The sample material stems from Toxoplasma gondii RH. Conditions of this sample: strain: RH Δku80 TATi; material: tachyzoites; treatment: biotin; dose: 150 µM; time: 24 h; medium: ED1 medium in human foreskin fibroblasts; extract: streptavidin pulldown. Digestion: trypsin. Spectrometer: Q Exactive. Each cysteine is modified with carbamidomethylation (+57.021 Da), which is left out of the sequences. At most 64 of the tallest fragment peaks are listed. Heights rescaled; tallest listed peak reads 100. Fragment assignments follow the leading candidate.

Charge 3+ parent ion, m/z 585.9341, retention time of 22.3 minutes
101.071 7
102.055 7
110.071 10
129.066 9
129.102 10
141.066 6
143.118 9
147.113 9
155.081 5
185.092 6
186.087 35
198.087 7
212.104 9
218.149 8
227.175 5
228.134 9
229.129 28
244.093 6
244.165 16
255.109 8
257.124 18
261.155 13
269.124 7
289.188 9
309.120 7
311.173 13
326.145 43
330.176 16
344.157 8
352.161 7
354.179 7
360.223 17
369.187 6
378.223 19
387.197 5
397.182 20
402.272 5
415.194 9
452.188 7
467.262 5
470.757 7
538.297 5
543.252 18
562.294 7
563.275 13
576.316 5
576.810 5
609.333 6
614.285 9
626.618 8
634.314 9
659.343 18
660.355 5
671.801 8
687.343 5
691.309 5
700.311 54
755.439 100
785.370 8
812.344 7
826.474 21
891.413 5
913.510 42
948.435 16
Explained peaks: y5 563.28, y6 634.31, y9 891.41, y10 948.44, y11^2 543.25, y13^2 614.29, y14^2 671.80, y15^2 700.31, y17^2 785.37, b3 244.09, y15-18^2 691.31, a1 102.06, GGA internal 186.09, GGL internal 228.13, immonium H 110.07
Candidate peptides:
1) EGGLGDAAHGGAEAGETTR, probability 99%
Modified residues: none
Mass error: -0.9 ppm
Cleavages seen: 10 of 18
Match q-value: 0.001
From protein: Transmembrane amino acid transporter protein (BN1205_067040, B9Q7Y3)
Location: 459-477
Taxon: Toxoplasma gondii
Neutral mass: 1754.780 Da
Residues the ladder does not order: E1-G2, G11-E13, G15-R19